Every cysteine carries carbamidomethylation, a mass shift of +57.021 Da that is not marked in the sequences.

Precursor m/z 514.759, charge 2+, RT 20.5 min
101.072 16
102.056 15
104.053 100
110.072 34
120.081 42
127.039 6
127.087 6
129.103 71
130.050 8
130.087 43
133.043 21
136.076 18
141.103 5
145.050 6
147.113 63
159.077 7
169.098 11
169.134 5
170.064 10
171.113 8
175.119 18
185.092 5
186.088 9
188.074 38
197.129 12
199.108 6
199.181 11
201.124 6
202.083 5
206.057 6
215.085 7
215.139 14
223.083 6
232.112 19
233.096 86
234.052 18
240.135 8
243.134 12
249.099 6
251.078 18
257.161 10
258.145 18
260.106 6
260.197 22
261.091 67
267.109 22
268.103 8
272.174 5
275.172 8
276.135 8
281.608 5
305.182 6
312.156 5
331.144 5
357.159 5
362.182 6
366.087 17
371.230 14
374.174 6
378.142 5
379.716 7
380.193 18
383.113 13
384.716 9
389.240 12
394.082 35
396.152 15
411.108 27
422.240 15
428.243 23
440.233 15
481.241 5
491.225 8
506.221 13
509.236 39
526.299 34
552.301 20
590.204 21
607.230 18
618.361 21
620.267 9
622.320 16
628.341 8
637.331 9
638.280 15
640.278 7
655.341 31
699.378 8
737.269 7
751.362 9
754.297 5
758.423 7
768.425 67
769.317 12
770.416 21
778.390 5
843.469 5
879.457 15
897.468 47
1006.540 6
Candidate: MELEHELK - 0.99
Elemental formula: C44H73N11O15S; Theoretical neutral mass: 1027.5008 Da; Cleavages seen: 7 of 7; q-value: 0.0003; Peptide ends: one end was not made by the enzyme
What each peak is:
104.053 imm M
233.096 a2
129.103 y1-H2O
261.091 b2
768.425 y6
147.113 y1
897.468 y7
130.087 y1-NH3
509.236 ELEH internal
110.072 imm H
526.299 y4
655.341 y5
260.197 y2
267.109 EH internal
380.193 LEH internal
102.056 imm E
879.457 y7-H2O
440.233 y7-H2O^2
396.152 EHE internal
215.139 EL-CO internal
371.230 y3-H2O
769.317 b6
243.134 EL internal
389.240 y3
384.716 y6^2
637.331 y5-H2O
640.278 b5
249.099 EH-H2O internal
374.174 b3
362.182 LEH-H2O internal
378.142 EHE-H2O internal

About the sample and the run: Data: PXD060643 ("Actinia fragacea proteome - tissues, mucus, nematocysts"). Derived from Actinia fragacea. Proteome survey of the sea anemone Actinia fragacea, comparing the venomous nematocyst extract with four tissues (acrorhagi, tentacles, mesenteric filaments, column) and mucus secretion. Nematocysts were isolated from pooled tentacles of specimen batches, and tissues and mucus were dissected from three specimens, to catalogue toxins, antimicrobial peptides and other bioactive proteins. The sample: extract: SDT buffer protein extract, trypsin digest. For digestion, trypsin was used. Fragmentation: HCD; instrument: Q Exactive HF.